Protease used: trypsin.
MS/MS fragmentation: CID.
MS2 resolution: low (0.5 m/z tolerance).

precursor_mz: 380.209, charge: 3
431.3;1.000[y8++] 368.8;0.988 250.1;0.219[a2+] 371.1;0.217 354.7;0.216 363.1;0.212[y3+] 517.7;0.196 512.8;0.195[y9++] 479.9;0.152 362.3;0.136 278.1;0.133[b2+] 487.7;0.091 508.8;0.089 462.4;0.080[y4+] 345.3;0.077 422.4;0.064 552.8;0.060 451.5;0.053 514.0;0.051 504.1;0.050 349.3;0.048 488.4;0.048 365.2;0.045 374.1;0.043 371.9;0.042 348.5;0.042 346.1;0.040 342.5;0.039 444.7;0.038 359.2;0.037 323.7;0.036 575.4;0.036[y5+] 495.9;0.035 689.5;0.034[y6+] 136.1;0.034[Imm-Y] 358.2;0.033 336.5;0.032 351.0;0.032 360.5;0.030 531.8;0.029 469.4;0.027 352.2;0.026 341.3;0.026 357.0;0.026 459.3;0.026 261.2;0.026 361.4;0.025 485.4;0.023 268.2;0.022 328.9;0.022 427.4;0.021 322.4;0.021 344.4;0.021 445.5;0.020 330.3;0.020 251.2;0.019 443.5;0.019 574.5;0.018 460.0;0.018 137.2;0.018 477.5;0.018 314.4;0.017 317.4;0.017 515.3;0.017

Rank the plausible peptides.
NYTANLVHAK[+8.0142], 99%

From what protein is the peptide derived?
65 kDa membrane protein (NWMN_1872, A6QIG2), residues 346 to 355.

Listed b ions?
b2.